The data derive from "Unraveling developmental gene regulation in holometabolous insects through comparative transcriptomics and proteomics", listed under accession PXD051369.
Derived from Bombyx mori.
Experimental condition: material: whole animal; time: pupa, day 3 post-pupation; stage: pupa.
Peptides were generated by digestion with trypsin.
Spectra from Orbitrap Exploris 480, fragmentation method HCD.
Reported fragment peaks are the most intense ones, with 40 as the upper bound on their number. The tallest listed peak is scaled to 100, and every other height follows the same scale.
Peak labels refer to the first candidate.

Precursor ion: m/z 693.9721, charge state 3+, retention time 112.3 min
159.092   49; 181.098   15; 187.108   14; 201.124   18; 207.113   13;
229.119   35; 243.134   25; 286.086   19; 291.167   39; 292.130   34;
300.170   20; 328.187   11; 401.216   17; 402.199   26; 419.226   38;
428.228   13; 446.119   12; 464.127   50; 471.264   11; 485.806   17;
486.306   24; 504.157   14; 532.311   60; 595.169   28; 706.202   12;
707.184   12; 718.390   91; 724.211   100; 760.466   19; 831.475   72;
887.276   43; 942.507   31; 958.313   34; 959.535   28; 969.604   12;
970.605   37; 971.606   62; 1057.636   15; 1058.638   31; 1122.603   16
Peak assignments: b5 724.211; y6 718.390; y7 831.475; y5 532.311; b3 464.127; imm. W 159.092; b6 887.276; y3 291.167; y4 419.226; internal YQ 292.130; b7 958.313; y8-NH3 942.507; b4 595.169; y8 959.535; y4-NH3 402.199; internal LW 300.170; b2-H2O 286.086; y4-H2O 401.216; y9 1122.603; internal QLW 428.228; b5-NH3 707.184; b3-H2O 446.119; b5-H2O 706.202; y8-H2O²⁺ 471.264
Proposed sequence: [+42.0106]-M[+15.9949]NC[+57.0215]MEYAYQLWLQGSK
Probability: 0.85
Molecular formula: C91H134N22O28S3
Calculated mass: 2078.8900 Da
Matched intensity: 70%
Backbone bonds with an ion: 11 of 15
Measured neutral mass: 2078.894 Da